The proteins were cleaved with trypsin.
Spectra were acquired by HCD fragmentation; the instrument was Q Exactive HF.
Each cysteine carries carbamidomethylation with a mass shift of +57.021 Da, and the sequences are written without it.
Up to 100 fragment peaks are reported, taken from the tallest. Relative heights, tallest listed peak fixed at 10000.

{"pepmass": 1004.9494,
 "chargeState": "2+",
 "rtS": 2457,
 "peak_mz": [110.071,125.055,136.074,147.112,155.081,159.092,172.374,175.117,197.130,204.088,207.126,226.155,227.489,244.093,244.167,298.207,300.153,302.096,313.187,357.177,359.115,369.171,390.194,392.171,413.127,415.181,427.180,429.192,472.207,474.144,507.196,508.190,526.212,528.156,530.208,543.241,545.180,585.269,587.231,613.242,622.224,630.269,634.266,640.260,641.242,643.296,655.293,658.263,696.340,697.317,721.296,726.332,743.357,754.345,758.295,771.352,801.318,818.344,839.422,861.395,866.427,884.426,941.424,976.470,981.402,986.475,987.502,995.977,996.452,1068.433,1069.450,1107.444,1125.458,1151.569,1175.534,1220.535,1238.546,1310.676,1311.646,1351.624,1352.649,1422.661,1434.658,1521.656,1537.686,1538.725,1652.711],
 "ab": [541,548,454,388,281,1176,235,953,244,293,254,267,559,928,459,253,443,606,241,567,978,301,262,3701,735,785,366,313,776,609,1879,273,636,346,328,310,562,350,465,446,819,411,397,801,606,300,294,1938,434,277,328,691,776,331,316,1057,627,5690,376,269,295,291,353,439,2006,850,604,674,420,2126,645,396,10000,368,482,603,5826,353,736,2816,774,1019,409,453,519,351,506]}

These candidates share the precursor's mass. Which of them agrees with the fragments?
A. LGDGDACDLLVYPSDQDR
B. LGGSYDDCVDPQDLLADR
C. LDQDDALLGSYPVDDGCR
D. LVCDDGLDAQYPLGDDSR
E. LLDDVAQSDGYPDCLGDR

Option C. Number of matched b and y ions: 1 for A, 1 for B, 20 for C, 2 for D and 1 for E.

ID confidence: high, 99%
Peaks accounted for: [(1125.46, "y10+"), (1238.55, "y11+"), (818.34, "y7+"), (392.17, "y3+"), (1351.62, "y12+"), (1068.43, "y9+"), (981.40, "y8+"), (658.26, "b6+"), (507.20, "y4+"), (771.35, "b7+"), (1422.66, "y13+"), (175.12, "y1+"), (244.09, "DQ internal"), (622.22, "y5+"), (640.26, "b6-H2O+"), (415.18, "DDAL internal"), (743.36, "a7+"), (472.21, "b4+"), (526.21, "y9-NH3++"), (801.32, "y7-NH3+"), (474.14, "DQDD internal"), (641.24, "b6-NH3+"), (302.10, "DDA internal"), (1220.54, "y11-H2O+"), (357.18, "b3+"), (1537.69, "y14+"), (1652.71, "y15+"), (587.23, "b5+"), (136.07, "immonium Y"), (300.15, "DAL internal"), (996.45, "p-NH3++"), (630.27, "a6+"), (1107.44, "y10-H2O+"), (427.18, "PVDD internal"), (721.30, "y6+"), (866.43, "b8-H2O+"), (884.43, "b8+"), (197.13, "PV internal")]